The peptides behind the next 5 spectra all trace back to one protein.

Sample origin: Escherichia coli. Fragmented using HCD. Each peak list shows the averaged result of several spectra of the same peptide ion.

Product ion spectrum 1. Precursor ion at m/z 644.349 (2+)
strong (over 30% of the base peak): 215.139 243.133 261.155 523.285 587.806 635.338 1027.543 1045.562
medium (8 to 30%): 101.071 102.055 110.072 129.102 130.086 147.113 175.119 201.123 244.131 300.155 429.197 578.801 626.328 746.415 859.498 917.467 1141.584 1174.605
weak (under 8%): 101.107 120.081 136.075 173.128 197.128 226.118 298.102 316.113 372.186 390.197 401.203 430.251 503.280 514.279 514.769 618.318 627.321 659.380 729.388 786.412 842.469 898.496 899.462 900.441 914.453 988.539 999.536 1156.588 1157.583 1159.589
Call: IEGEISRIENK - 0.99
Fragment matches: y1 147.11; y2 261.16; y3 390.20; y4 503.28; y5 659.38; y6 746.42; y7 859.50; y7++ 430.25; y8 988.54; y9 1045.56; y9++ 523.29; y10 1174.61; y10++ 587.81; b2 243.13; b3 300.16; b4 429.20; b8 898.50; b9 1027.54; b9++ 514.28; b10 1141.58; y1-H2O 129.10; y1-NH3 130.09; y2-NH3 244.13; y3-H2O 372.19; y6-NH3 729.39; y7-NH3 842.47; y9-NH3++ 514.77; y10-H2O 1156.59; y10-NH3 1157.58; y10-H2O++ 578.80; a2 215.14; a4 401.20; a9 999.54; p-H2O++ 635.34; internal IS-CO 173.13; internal IS 201.12; internal EGE-H2O 298.10; internal EGE 316.11; immonium K 101.11; immonium E 102.06

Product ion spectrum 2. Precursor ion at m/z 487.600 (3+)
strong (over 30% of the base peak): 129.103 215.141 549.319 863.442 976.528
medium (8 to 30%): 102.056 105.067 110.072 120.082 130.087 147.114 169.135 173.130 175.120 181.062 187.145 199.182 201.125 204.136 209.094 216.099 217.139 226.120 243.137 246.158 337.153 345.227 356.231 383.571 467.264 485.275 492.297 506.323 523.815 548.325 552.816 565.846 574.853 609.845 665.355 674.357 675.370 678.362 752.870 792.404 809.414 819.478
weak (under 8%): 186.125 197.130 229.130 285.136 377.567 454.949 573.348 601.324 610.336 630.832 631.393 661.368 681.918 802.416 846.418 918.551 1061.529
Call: IENKLANEGFVAR - 0.99
Fragment matches: y1 175.12; y2 246.16; y3 345.23; y4 492.30; y5 549.32; y6 678.36; y7 792.40; y8 863.44; y9 976.53; y10++ 552.82; y12++ 674.36; b2 243.14; b4 485.28; y2-NH3 229.13; y8-NH3 846.42; y11-NH3++ 601.32; y12-H2O++ 665.36; b4-H2O 467.26; a2 215.14; internal NKL 356.23; immonium E 102.06; immonium F 120.08

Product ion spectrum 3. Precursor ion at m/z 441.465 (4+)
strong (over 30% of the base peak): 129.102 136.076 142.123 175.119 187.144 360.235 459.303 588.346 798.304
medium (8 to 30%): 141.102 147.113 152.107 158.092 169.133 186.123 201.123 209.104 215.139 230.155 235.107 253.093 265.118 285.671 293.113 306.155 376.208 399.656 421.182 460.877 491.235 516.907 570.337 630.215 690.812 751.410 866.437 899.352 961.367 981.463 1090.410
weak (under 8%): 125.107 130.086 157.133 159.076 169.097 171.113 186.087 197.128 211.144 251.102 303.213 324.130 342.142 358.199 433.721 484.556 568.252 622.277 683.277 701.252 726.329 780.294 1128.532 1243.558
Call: ITPAHDFN[Deamidated]DYEVGKR - 0.99
Fragment matches: y1 175.12; y2 303.21; y3 360.24; y4 459.30; y4++ 230.16; y5 588.35; y6 751.41; y6++ 376.21; y7 866.44; y7++ 433.72; y8 981.46; y8++ 491.24; y9 1128.53; y10 1243.56; y10++ 622.28; y11++ 690.81; y11+++ 460.88; y12++ 726.33; y12+++ 484.56; y13+++ 516.91; b2 215.14; y1-NH3 158.09; y5-H2O 570.34; y5-H2O++ 285.67; b2-H2O 197.13; a2 187.14; internal PA-CO 141.10; internal PA 169.10; internal GK 186.12; internal AH 209.10; internal HD 253.09; internal YE-CO 265.12; internal YE 293.11; internal PAH 306.16; internal AHD 324.13; internal PAHD 421.18; internal PAHDF 568.25; internal PAHDFN[Deamidated] 683.28; immonium Y 136.08

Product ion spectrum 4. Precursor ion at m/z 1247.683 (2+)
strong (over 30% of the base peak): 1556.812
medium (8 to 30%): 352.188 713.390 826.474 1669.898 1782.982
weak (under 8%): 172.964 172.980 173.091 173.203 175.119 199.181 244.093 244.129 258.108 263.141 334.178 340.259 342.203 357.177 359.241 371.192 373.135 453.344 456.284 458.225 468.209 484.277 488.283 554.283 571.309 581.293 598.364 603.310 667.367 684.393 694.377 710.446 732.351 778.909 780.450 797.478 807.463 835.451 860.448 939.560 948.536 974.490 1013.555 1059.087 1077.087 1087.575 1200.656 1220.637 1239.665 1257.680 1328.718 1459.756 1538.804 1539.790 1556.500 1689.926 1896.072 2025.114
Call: IIDGAELLIPMAGLINKEDELAR - 0.99
Fragment matches: y1 175.12; y3 359.24; y4 488.28; y5 603.31; y6 732.35; y7 860.45; y8 974.49; y9 1087.58; y10 1200.66; y11 1257.68; y12 1328.72; y13 1459.76; y14 1556.81; y14++ 778.91; y15 1669.90; y15++ 835.45; y16 1782.98; y17 1896.07; y17++ 948.54; y18 2025.11; y20++ 1077.09; b3 342.20; y11-H2O 1239.67; y14-H2O 1538.80; y14-NH3 1539.79; b6-H2O 581.29; b7-H2O 694.38; b8-H2O 807.46; a2 199.18; internal DGA 244.09; internal GAE 258.11; internal LLI 340.26; internal IDGA 357.18; internal GAEL 371.19; internal DGAE 373.14

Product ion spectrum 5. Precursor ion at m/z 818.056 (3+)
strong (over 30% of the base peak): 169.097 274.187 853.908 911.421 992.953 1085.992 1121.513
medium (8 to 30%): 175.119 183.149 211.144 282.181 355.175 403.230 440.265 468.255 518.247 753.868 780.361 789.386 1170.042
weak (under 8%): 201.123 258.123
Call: IPAWYDEAGNVYVGRNEDEVR - 0.99
Fragment matches: y1 175.12; y2 274.19; y3 403.23; y13++ 753.87; y14++ 789.39; y15++ 853.91; y16++ 911.42; y17++ 992.95; y18++ 1085.99; y19++ 1121.51; y20++ 1170.04; y20+++ 780.36; b2 211.14; b3 282.18; b4 468.26; a2 183.15; a4 440.27; internal PA 169.10; internal AW 258.12; internal PAW 355.18; internal PAWY 518.25

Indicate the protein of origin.
Valine--tRNA ligase (valS, P07118).

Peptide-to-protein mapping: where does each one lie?
ITPAHDFNDYEVGKR (278-292), IPAWYDEAGNVYVGRNEDEVR (435-455), IIDGAELLIPMAGLINKEDELAR (869-891), IEGEISRIENK (899-909), IENKLANEGFVAR (906-918).

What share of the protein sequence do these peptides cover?
Of the 951 residues in the protein, the peptides cover 79, or 8%.